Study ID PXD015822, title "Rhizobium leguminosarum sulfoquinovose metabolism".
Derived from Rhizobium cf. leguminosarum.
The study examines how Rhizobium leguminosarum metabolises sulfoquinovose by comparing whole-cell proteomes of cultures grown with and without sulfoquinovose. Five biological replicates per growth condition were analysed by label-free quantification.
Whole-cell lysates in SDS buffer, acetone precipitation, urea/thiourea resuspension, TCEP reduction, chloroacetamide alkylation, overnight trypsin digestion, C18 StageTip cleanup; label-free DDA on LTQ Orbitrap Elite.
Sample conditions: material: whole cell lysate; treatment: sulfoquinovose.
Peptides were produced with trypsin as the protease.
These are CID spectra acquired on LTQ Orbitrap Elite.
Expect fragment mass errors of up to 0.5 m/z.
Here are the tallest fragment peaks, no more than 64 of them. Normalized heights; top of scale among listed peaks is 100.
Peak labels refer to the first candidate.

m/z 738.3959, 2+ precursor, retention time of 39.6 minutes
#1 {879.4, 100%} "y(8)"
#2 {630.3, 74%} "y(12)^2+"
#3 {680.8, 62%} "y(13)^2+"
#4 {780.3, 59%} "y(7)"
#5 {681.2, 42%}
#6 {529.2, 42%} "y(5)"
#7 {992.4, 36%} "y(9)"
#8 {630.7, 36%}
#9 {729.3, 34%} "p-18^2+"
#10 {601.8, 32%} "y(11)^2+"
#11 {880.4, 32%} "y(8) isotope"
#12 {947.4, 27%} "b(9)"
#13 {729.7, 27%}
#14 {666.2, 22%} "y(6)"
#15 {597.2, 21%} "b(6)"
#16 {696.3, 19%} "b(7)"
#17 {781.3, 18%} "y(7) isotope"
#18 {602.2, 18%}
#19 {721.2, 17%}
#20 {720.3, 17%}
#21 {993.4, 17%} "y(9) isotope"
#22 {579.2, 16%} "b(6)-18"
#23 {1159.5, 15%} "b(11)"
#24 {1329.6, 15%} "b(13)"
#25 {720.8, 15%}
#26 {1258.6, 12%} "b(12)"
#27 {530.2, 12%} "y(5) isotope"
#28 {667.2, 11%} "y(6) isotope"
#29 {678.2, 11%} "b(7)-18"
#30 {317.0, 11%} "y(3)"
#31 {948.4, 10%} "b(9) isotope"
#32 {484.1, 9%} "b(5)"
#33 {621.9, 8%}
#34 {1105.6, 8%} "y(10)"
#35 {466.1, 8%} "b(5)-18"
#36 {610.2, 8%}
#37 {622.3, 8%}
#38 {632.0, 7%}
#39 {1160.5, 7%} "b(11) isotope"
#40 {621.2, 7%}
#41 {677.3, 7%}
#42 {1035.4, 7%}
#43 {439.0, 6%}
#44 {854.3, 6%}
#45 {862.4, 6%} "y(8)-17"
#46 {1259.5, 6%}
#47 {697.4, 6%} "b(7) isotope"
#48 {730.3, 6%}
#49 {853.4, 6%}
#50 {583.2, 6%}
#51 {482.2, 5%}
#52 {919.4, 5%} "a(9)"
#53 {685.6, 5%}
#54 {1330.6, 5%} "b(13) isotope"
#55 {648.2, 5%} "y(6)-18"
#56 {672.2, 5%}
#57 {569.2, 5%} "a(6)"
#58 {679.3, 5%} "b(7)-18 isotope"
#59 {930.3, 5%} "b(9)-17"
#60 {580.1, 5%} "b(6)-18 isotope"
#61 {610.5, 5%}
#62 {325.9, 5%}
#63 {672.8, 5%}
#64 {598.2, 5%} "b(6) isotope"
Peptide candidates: {"DTGPLLVNHPDVAK": 0.99}
PTMs: none
Chemical formula: C65H106N18O21
Theoretical neutral mass: 1474.7780 Da
Backbone bonds with an ion: 12 of 13
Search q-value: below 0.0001
Neutral mass: 1474.777 Da
Residues whose order the peaks leave open: P10-D11